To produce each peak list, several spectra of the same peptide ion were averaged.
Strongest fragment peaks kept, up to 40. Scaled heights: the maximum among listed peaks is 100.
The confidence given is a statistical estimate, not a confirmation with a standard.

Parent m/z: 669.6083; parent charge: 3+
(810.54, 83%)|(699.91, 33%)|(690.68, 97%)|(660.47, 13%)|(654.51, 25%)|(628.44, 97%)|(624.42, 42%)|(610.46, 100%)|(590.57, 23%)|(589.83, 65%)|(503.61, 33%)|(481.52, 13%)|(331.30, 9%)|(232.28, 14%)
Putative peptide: [Dimethyl]-SGRTS[Phospho]EPNS[Phospho]EDEAAGVGK[Dimethyl] (0.30) / [Dimethyl]-S[Phospho]GRTSEPNS[Phospho]EDEAAGVGK[Dimethyl] (0.30) / [Dimethyl]-SGRT[Phospho]SEPNS[Phospho]EDEAAGVGK[Dimethyl] (0.25) / something unlisted (0.15)
Annotated peaks, taking the likeliest candidate: [(232.28, "y2+"), (331.30, "y3+"), (810.54, "b14++"), (628.44, "b6-H3PO4+"), (503.61, "b9-H3PO4++"), (690.68, "b12-H3PO4++")]

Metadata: Material from Arabidopsis thaliana was analysed. These are CID spectra. Low-resolution MS/MS; allow 0.5 m/z on fragment masses.